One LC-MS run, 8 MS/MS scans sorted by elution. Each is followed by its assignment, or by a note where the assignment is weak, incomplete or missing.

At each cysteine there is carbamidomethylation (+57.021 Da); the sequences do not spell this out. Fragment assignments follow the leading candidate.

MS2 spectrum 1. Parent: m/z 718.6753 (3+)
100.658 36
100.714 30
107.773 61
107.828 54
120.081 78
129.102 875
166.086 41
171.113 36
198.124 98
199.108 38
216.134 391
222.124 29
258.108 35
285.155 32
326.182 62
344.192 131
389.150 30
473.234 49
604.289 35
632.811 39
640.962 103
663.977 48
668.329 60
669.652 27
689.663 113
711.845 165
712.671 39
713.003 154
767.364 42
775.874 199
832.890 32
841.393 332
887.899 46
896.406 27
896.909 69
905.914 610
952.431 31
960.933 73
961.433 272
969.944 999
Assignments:
166.09  y1
632.81  y13^2+
668.33  y14^2+
711.85  y15^2+
775.87  y16^2+
841.39  y17^2+
905.91  y18^2+
969.94  y19^2+
689.66  y20^3+
216.13  b2
344.19  b3
473.23  b4
767.36  y16-17^2+
896.91  y18-18^2+
960.93  y19-18^2+
961.43  y19-17^2+
198.12  b2-18
199.11  b2-17
326.18  b3-18
712.67  precursor-18^3+
713.00  precursor-17^3+
258.11  internal QE
389.15  internal QEM
120.08  imm. F
What it could be:
  SKQEMQSAGSQRGR[Dimethyl]GGGSGNF [0.20]
  SKQEMQSAGSQR[Dimethyl]GRGGGSGNF [0.20]
  something unlisted [0.60]
The site of the modification is ambiguous.

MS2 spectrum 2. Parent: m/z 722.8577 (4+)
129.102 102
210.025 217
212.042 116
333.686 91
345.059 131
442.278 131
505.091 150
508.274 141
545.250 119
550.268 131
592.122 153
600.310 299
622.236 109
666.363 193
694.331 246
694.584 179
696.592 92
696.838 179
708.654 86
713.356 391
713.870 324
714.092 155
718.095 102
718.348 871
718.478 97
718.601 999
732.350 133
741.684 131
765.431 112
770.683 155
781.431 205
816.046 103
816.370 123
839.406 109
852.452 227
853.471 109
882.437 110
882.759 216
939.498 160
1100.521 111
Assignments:
442.28  y4
666.36  y6
333.69  y6^2+
765.43  y7
508.27  y13^3+
600.31  y15^3+
882.44  y23^3+
545.25  b10^2+
816.05  b21^3+
718.10  precursor-18^4+
718.35  precursor-17^4+
718.60  precursor-17^4+ isotope
What it could be:
  NQEKRSGSSDFEARNKCQVSHGRPL isolated at M+1 [0.90]
Elemental formula: C117H191N43O41S; Share of listed intensity explained: 42%; Cleavages seen: 6 of 24; Protein match: Peroxisomal acyl-coenzyme A oxidase 3 (ACOX3, O15254); Stretches of unproven order: N1-Q2, E3-D10, F11-E12, A13-Q18, S20-H21, G22-L25

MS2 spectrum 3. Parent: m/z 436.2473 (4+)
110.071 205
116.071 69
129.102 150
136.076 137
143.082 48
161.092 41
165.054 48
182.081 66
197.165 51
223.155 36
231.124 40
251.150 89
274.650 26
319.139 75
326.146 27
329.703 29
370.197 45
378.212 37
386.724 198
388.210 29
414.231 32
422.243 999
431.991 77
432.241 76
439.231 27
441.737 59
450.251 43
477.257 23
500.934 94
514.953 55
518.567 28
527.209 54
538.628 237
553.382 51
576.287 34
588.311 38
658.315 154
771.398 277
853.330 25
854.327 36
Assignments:
588.31  y5
422.24  y7^2+
500.93  y13^3+
538.63  y14^3+
450.25  b8^2+
441.74  b8-17^2+
431.99  precursor-17^4+
432.24  precursor-17^4+ isotope
What it could be:
  KISGREIDVRLDRNA [0.45]
  KLSGREIDVRIDRNA [0.45]
Leucine and isoleucine cannot be told apart here.

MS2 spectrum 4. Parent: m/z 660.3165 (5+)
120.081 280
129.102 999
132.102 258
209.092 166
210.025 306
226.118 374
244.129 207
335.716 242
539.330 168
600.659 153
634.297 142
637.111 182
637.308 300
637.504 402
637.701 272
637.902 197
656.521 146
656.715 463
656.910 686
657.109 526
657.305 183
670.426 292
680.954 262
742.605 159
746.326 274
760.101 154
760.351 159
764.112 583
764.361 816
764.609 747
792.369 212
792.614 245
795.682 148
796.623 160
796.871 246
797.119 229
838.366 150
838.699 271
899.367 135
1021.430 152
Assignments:
132.10  y1
670.43  y6
335.72  y6^2+
600.66  y15^3+
637.11  y27^5+
244.13  b2
680.95  b17^3+
746.33  b19^3+
838.37  b21^3+
226.12  b2-18
656.72  precursor-17^5+
539.33  internal PKQGK
120.08  imm. F
637.31  y27^5+ isotope
637.50  y27^5+ 2nd isotope
637.70  y27^5+ 3rd isotope
656.91  precursor-17^5+ isotope
657.11  precursor-17^5+ 2nd isotope
657.31  precursor-17^5+ 3rd isotope
838.70  b21^3+ isotope
What it could be:
  DKSCSDRAMESTESRHYPVFENPKQGKL isolated at M+1 [0.90]
Elemental formula: C138H218N42O48S2; Share of listed intensity explained: 49%; Cleavages seen: 8 of 27; Protein match: Double-stranded RNA-specific adenosine deaminase (ADAR, P55265); Stretches of unproven order: S3-E13, S14-Y17, P18-V19, F20-E21, P23-K27

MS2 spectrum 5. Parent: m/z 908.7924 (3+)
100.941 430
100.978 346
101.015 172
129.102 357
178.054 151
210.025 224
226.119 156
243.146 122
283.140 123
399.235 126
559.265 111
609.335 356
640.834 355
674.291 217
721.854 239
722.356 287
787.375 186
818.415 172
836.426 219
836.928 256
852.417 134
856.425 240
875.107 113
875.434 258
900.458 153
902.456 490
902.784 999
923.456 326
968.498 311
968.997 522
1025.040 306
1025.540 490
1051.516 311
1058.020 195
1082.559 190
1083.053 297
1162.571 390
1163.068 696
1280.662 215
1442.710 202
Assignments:
609.34  y5
852.42  y7
923.46  y8
1051.52  y9
1280.66  y11
640.83  y11^2+
968.50  y17^2+
1025.04  y18^2+
1082.56  y19^2+
1162.57  y20^2+
875.11  y23^3+
399.24  b4
559.27  b5
674.29  b6
787.38  b7
1442.71  b13
721.85  b13^2+
836.43  b15^2+
900.46  b16^2+
129.10  a2
243.15  a3
902.46  precursor-17^3+
722.36  b13^2+ isotope
836.93  b15^2+ isotope
875.43  y23^3+ isotope
902.78  precursor-17^3+ isotope
969.00  y17^2+ isotope
1025.54  y18^2+ isotope
1083.05  y19^2+ isotope
1163.07  y20^2+ isotope
What it could be:
  VGNKCDLPSRTVDTKQAQDLARSY isolated at M+2 [0.90]
Elemental formula: C113H188N36O40S; Share of listed intensity explained: 81%; Cleavages seen: 10 of 23; Protein match: GTPase KRas (KRAS, P01116); Stretches of unproven order: G2-K4, P8-D13, T14-K15, Q18-D19, L20-Y24

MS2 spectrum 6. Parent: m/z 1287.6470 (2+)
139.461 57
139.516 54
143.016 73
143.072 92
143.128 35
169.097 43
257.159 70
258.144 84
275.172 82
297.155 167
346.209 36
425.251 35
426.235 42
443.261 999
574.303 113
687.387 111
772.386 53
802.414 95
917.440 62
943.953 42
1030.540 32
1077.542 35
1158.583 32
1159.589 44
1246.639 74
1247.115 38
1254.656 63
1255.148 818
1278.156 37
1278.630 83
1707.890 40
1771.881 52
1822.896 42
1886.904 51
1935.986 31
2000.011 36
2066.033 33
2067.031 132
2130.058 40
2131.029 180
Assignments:
275.17  y2
346.21  y3
443.26  y4
574.30  y5
687.39  y6
802.41  y7
917.44  y8
1158.58  b9
943.95  b16^2+
2131.03  b18
257.16  y2-18
258.14  y2-17
425.25  y4-18
426.24  y4-17
1822.90  b16-64
1278.63  precursor-17^2+
169.10  internal PA
297.16  internal PAQ
1159.59  b9 isotope
What it could be:
  LIEM[Oxidation]EQRLEQ[Deamidated]GQAIDDLMPAQK isolated at M+1 [0.45]
  LIEM[Oxidation]EQRLEQGQ[Deamidated]AIDDLMPAQK isolated at M+1 [0.35]
  LIEM[Oxidation]EQRLEQGQAIDDLMPAQK isolated at M+2 [0.10]
The extra dalton could be deamidation or an isotope peak.
Protein match: Creatine kinase B-type (CKB, P12277)

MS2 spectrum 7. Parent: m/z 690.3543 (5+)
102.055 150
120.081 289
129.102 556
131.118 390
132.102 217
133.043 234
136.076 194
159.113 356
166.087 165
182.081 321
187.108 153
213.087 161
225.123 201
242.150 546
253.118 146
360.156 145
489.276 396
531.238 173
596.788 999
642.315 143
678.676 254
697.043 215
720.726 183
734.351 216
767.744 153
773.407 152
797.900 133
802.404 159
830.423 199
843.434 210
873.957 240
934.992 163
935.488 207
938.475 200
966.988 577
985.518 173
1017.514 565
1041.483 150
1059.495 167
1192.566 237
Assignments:
132.10  y1
489.28  y4
873.96  y15^2+
938.48  y16^2+
966.99  y17^2+
1017.51  y18^2+
678.68  y18^3+
242.15  b2
934.99  y17-64^2+
985.52  y18-64^2+
225.12  b2-17
642.32  b12-17^2+
102.06  imm. E
935.49  y17-64^2+ isotope
What it could be:
  IQGNDLKIDESSLTGESDQVRKSVDKDPM[Oxidation]LL isolated at M+1 [0.55]
  something unlisted [0.45]

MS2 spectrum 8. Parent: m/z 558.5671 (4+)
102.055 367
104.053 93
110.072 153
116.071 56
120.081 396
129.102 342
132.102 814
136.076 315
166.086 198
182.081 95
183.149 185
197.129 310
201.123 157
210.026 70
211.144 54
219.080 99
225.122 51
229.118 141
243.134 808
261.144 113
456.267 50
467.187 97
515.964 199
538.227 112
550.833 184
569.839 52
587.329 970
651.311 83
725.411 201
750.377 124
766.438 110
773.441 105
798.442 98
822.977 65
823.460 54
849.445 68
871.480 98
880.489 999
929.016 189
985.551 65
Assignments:
132.10  y1
261.14  y2
229.12  b2
798.44  b7
456.27  b8^2+
773.44  b14^2+
515.96  b14^3+
822.98  b15^2+
880.49  b16^2+
587.33  b16^3+
929.02  b17^2+
985.55  b18^2+
243.13  y2-18
871.48  b16-18^2+
201.12  a2
183.15  internal PI-28
211.14  internal PI
467.19  internal HDVD
102.06  imm. E
110.07  imm. H
What it could be:
  VENKKAQLVVIAHDVDPIEL isolated at M+1 [0.90]
Elemental formula: C100H168N26O31; Share of listed intensity explained: 66%; Cleavages seen: 9 of 19; Protein match: Large ribosomal subunit protein eL8 (RPL7A, P62424); Stretches of unproven order: V1-E2, N3-Q7, V9-D14

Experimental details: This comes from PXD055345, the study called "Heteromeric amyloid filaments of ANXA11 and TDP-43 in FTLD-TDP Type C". Organism(s): Homo sapiens. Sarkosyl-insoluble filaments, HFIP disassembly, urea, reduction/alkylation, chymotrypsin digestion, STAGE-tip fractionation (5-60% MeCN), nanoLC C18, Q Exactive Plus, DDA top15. Sample conditions: material: prefrontal cortex, sarkosyl-insoluble filament extract; clinical group: FTLD-TDP type C; extract: sarkosyl-insoluble, chymotrypsin digest; fraction: 3. Cleavage enzyme: chymotrypsin. Note that the data were acquired on Q Exactive Plus with HCD fragmentation.